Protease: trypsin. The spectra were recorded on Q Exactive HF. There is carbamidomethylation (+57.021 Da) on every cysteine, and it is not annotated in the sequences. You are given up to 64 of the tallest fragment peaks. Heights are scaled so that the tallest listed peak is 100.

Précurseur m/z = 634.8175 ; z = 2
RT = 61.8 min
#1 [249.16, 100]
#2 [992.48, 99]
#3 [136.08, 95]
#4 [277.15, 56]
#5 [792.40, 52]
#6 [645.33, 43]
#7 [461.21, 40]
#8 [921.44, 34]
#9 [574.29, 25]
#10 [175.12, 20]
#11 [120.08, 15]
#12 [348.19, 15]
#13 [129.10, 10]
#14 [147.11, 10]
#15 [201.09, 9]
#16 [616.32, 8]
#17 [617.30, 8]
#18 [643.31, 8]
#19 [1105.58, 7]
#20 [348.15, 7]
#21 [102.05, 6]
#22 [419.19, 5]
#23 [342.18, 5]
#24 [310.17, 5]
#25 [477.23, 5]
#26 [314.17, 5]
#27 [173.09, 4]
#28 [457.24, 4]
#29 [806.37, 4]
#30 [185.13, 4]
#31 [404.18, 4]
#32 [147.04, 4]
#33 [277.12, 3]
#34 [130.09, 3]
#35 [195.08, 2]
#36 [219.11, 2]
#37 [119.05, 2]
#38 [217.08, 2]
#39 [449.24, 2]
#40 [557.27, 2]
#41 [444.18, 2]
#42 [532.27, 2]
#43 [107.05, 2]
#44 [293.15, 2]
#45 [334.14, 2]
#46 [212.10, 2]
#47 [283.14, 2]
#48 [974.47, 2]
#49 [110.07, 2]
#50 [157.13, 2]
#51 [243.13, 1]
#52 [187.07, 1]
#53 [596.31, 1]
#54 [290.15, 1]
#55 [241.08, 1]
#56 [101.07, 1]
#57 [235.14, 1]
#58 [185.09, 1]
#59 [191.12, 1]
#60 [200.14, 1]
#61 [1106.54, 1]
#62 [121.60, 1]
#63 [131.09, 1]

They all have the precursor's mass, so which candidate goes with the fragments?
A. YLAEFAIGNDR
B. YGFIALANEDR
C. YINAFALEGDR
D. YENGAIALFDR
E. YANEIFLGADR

A fits best. Matched b and y ions stand at 12 for A, 4 for B, 5 for C, 3 for D and 3 for E.

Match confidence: 99%
Marked peaks:
imm E	102.05
imm F	120.08
imm Y	136.08
int(LA-CO)	157.13
int(AE-CO)	173.09
y1	175.12
int(LA)	185.13
int(FA-CO)	191.12
int(AE)	201.09
int(FA)	219.11
a2	249.16
int(EF)	277.12
b2	277.15
y2	290.15
int(LAE)	314.17
int(AEF)	348.15
b3	348.19
y3	404.18
int(AEFA)	419.19
y4-NH3	444.18
a4	449.24
y4	461.21
b4	477.23
y5-NH3	557.27
y5	574.29
y6	645.33
y7	792.40
y8	921.44
y9-H2O	974.47
y9	992.48